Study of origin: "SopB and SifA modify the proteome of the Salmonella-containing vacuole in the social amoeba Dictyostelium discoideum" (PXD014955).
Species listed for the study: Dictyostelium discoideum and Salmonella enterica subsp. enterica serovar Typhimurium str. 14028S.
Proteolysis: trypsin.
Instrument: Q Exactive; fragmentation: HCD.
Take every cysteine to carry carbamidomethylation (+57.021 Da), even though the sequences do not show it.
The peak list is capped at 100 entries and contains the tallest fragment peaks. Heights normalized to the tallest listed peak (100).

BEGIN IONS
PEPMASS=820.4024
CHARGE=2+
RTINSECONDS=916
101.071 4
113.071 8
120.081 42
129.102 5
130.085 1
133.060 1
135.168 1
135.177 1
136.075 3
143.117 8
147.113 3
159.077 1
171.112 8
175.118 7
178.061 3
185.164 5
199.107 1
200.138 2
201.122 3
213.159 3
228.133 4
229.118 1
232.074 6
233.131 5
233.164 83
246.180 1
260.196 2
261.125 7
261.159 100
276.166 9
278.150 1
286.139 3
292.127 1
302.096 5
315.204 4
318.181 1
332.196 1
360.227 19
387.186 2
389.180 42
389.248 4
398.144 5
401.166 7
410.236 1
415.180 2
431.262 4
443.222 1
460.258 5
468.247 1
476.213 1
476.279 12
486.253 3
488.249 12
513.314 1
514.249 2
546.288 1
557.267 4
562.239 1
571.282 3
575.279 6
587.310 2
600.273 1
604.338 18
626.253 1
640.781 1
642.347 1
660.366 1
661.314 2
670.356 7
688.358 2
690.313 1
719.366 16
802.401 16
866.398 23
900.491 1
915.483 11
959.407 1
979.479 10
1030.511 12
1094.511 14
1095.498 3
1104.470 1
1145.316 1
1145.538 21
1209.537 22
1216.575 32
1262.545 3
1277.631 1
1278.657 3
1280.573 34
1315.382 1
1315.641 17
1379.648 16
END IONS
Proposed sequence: FLVADDIM[Oxidation]DQSITR
Chance of being right: 0.99
Other possibilities: -
Formula: C70H114N18O25S; Error: -1.3 ppm; From protein: Farnesyl diphosphate synthase (fps, Q9NH03); Protein positions: 123-136; Taxon: Dictyostelium discoideum; Cleavage: one end was not made by the enzyme; Order not fixed by the main ion series: F1-L2
Annotation: 175.118 [y1]; 276.166 [y2]; 389.248 [y3]; 476.279 [y4]; 604.338 [y5]; 719.366 [y6]; 866.398 [y7]; 979.479 [y8]; 1094.511 [y9]; 1209.537 [y10]; 1280.573 [y11]; 640.781 [y11++]; 1379.648 [y12]; 261.159 [b2]; 360.227 [b3]; 431.262 [b4]; 546.288 [b5]; 661.314 [b6]; 587.310 [y5-NH3]; 802.401 [y7-CH4SO]; 915.483 [y8-CH4SO]; 1030.511 [y9-CH4SO]; 1145.538 [y10-CH4SO]; 1216.575 [y11-CH4SO]; 1315.641 [y12-CH4SO]; 233.164 [a2]; 143.117 [VA-CO internal]; 171.112 [VA internal]; 185.164 [LV-CO internal]; 201.122 [SI internal]; 213.159 [LV internal]; 229.118 [DI internal]; 233.131 [IM[Oxidation]-CO internal]; 261.125 [IM[Oxidation] internal]; 286.139 [VAD internal]; 302.096 [ADD internal]; 401.166 [VADD internal]; 415.180 [ADDI internal]; 101.071 [immonium Q]; 120.081 [immonium F]